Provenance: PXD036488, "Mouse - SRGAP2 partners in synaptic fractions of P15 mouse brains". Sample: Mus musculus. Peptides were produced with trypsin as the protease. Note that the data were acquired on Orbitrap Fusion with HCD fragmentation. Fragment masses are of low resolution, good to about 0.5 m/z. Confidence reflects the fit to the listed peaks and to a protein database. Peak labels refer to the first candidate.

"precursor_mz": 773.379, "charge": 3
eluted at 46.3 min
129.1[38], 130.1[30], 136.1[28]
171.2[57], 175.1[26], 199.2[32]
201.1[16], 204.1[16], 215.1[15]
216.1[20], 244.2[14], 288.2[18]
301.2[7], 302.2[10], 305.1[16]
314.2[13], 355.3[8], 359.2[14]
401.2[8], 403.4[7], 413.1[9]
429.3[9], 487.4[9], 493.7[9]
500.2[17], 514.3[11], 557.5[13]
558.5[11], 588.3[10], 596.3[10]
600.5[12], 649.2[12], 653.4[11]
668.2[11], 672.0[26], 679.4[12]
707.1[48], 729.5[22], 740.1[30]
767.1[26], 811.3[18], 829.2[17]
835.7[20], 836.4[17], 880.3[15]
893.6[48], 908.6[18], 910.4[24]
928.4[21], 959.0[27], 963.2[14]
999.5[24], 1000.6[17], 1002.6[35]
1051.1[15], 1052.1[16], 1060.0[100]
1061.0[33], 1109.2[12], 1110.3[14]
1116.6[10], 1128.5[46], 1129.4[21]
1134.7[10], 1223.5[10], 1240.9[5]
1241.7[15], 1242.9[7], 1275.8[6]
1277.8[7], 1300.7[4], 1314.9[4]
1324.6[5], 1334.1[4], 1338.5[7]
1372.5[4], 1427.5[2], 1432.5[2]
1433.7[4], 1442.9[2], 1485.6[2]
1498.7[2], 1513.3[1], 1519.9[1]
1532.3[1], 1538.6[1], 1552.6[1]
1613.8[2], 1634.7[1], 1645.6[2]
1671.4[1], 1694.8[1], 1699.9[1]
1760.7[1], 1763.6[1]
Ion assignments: 175.1 -> y1, 288.2 -> y2, 359.2 -> y3, 302.2 -> y5(2+), 672.0 -> y11(2+), 729.5 -> y12(2+), 893.6 -> y15(2+), 596.3 -> y15(3+), 959.0 -> y16(2+), 1002.6 -> y17(2+), 1060.0 -> y18(2+), 707.1 -> y18(3+), 740.1 -> y19(3+), 199.2 -> b2, 314.2 -> b3, 401.2 -> b4, 999.5 -> y8-17, 1324.6 -> y11-18, 1051.1 -> y18-18(2+), 171.2 -> a2, 767.1 -> precursor-18(3+), 1000.6 -> y8-17+i
Rank 1: VVDSMDNVDKVVQEREDALR isolated at M+1
Estimated probability: 0.45
Runners-up: VVDSMDN[Deamidated]VDKVVQEREDALR, 0.20; VVDSMDNVDKVVQ[Deamidated]EREDALR, 0.20; anything else, 0.15
Protein match: Large ribosomal subunit protein uL29m (Mrpl47, Q8K2Y7)
Residues: 137-156
Organism: Mus musculus